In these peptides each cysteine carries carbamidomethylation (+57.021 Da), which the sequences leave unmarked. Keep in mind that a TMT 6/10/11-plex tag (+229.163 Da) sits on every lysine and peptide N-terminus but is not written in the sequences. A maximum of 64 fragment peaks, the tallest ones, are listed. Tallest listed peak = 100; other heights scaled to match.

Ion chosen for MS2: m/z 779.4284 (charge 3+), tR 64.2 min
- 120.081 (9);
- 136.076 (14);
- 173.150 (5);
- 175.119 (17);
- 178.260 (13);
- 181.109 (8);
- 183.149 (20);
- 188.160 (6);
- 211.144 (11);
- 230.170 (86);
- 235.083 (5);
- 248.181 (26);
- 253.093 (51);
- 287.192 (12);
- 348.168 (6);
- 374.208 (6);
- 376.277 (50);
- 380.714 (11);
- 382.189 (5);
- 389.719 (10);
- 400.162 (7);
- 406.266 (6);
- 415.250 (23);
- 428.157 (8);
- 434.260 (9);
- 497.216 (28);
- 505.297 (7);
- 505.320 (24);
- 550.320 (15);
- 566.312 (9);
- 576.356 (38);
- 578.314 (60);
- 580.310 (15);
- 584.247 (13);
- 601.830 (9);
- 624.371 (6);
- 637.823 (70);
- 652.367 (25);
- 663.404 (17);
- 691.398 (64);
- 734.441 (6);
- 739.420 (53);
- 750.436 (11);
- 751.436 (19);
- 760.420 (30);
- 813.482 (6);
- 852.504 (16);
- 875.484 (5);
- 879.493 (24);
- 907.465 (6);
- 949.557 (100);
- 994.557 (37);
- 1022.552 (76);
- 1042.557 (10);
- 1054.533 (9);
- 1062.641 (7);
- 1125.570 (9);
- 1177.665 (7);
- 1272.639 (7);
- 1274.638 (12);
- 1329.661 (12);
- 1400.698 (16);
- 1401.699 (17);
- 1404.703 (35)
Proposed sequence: GQYISPFHDIPIYAEK
Estimated confidence: high, 99%
Also possible: none in contention
Modifications: only the fixed ones | Elemental formula: C105[13C]8H168N22[15N]2O29 | Calculated mass: 2335.2618 Da | Backbone bonds with an ion: 14 of 15 | Measured neutral mass: 2335.263 Da | Order taken from the database: S5-P6
Peak annotations:
y1	376.28
y2	505.32
y3	576.36
y4	739.42
y5	852.50
y6	949.56
y7	1062.64
y8	1177.67
b1	287.19
b2	415.25
b3	578.31
b4	691.40
b6	875.48
b7	1022.55
b8^2	580.31
b9	1274.64
b9^2	637.82
b5-18	760.42
a3	550.32
a4	663.40
a7	994.56
int(IP-28)	183.15
int(IP)	211.14
int(HD)	253.09
int(PIY)	374.21
int(PFH)	382.19
int(FHD)	400.16
int(PFHD)	497.22
F immonium	120.08
Y immonium	136.08
whole tag	230.17

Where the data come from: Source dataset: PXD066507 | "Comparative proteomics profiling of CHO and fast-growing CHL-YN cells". Organism(s): Cricetulus griseus. Experimental condition: tmt channels: CHO-K1-IgG cells, CHL-YN-IgG cells, lung tissue (triplicates); fraction: 12. Proteins were proteolysed with trypsin. Recorded with HCD fragmentation (instrument: Orbitrap Fusion Lumos).